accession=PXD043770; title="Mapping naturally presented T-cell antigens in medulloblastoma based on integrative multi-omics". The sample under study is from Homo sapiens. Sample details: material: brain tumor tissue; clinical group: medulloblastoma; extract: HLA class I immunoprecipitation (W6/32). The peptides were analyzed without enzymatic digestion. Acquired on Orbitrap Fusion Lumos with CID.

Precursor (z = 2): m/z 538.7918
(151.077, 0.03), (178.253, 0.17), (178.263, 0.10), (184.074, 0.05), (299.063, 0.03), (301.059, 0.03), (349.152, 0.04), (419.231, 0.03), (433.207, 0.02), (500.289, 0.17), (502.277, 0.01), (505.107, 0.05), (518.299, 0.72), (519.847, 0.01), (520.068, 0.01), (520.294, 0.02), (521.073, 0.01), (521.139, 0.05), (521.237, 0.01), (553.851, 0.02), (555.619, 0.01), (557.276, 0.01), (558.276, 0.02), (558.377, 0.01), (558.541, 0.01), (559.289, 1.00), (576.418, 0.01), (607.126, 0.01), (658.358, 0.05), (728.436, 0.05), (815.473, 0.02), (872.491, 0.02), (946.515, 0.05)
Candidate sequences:
* TVAFVPISGW	0.99
Elemental formula: C53H77N11O13 | Precursor mass error: -1.1 ppm | Intensity explained: 73% | Bonds covered: 5 of 9 | Precursor neutral mass: 1075.569 Da | Order not fixed by the main ion series: T1-F4, P6-I7
Peak labels: y5 = 559.289, b5 = 518.299, b5-H2O = 500.289, b7 = 728.436, y6 = 658.358, y3 = 349.152, b4 = 419.231, b8 = 815.473, b9 = 872.491